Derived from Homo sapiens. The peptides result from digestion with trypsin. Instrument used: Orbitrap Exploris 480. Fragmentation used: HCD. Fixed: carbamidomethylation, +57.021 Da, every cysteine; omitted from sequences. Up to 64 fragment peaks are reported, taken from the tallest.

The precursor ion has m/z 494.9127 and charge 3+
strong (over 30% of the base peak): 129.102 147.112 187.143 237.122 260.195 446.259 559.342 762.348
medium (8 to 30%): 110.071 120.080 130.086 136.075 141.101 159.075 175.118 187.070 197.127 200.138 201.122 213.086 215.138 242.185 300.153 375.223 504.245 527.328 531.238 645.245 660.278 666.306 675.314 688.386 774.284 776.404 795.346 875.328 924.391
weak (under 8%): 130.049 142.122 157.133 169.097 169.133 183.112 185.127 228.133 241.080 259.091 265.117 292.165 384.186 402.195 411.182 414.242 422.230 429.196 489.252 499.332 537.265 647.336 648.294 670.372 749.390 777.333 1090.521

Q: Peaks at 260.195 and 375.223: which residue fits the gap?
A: The gap is 115.028, which matches aspartate (D), residue mass 115.027.

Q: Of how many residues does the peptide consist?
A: Residues: 13.

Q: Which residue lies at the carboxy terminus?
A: That is lysine (K).

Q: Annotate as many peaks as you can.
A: y1 147.112, y2 260.195, y3 375.223, y4 446.259, y5 559.342, y6 688.386, y10 1090.521, b2 265.117, b5 537.265, b6 666.306, b7 795.346, b8 924.391, y1-H2O 129.102, y1-NH3 130.086, y2-H2O 242.185, y6-H2O 670.372, b6-H2O 648.294, b7-H2O 777.333, a2 237.122, LAD internal 300.153, KGSE internal 402.195, ELAD internal 429.196, immonium Y 136.075

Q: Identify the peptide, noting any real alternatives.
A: TYKGSEEELADIK
Est. probability: 99%

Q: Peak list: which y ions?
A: y1, y2, y3, y4, y5, y6 and y10.

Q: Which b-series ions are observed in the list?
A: b2, b5, b6, b7 and b8.

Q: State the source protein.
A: DnaJ homolog subfamily C member 9 (DNAJC9, Q8WXX5), residues 119 to 131.